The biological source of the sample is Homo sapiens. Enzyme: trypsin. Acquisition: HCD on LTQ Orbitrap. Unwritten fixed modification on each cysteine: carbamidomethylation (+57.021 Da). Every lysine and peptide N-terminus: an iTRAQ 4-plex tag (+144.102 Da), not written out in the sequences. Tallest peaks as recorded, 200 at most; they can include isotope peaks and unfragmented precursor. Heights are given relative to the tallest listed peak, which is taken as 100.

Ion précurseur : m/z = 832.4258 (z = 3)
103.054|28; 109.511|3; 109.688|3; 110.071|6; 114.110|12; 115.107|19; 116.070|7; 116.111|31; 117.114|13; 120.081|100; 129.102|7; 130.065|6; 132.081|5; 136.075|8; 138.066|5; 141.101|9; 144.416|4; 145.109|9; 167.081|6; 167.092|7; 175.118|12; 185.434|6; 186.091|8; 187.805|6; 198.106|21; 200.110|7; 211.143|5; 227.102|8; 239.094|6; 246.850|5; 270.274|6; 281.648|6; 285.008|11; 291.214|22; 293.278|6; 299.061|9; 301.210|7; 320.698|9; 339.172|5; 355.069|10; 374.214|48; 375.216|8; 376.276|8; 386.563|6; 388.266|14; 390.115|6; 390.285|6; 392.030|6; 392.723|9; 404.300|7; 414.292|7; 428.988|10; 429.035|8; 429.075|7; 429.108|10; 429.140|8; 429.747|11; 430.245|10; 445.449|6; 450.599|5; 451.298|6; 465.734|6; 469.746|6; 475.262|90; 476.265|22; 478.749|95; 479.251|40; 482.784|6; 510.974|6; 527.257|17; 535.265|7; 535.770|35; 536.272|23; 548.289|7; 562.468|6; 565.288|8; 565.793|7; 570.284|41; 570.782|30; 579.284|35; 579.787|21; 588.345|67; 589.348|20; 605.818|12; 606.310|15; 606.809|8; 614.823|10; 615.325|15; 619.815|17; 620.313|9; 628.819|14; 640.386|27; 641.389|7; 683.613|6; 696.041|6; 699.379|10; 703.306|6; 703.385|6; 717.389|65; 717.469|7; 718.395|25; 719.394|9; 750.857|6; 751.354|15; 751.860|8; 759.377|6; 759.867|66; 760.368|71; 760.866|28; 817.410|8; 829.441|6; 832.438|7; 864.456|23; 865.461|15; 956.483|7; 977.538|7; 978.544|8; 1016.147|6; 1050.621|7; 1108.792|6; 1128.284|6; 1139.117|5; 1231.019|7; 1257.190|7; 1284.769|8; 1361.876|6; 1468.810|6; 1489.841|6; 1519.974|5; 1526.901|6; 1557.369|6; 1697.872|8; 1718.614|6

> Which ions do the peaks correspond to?
120.081 is immonium F | 478.749 is b8^2 | 475.262 is y5 | 760.368 is b13^2+i | 588.345 is y6 | 759.867 is b13^2 | 717.389 is y7 | 374.214 is y4 | 570.284 is b10-H2O^2 | 479.251 is b8^2+i | 535.770 is b9^2 | 579.284 is b10^2 | 116.111 is reporter | 570.782 is b10-H2O^2+i | 760.866 is b13^2+2i | 640.386 is b4 | 718.395 is y7+i | 536.272 is b9^2+i | 864.456 is y8 | 476.265 is y5+i | 579.787 is b10^2+i | 589.348 is y6+i | 115.107 is reporter | 619.815 is b11-H2O^2 | 527.257 is b9-NH3^2 | 751.354 is b13-NH3^2 | 865.461 is y8+i | 628.819 is b11^2 | 117.114 is reporter | 175.118 is y1 | 114.110 is reporter | 699.379 is y7-H2O | 719.394 is y7+2i | 620.313 is b11-H2O^2+i | 320.698 is b4^2 | 392.723 is b6^2 | 145.109 is whole tag | 978.544 is y9+i | 227.102 is int(PE) | 375.216 is y4+i | 751.860 is b13-NH3^2+i | 641.389 is b4+i | 956.483 is b8 | 301.210 is b1 | 414.292 is b2 | 977.538 is y9 | 750.857 is b13-H2O^2 | 469.746 is b8-H2O^2 | 211.143 is int(IP)

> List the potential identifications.
RIPESGGDNSVFDIFELTGAAR
Estimated probability: 99%

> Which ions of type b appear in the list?
b1, b2, b4, b6, b8, b9, b10, b11 and b13.

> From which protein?
Thrombospondin-1 (THBS1, P07996), residues 20 to 41.

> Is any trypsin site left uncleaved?
1, after R1.

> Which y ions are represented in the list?
y1, y4, y5, y6, y7, y8 and y9.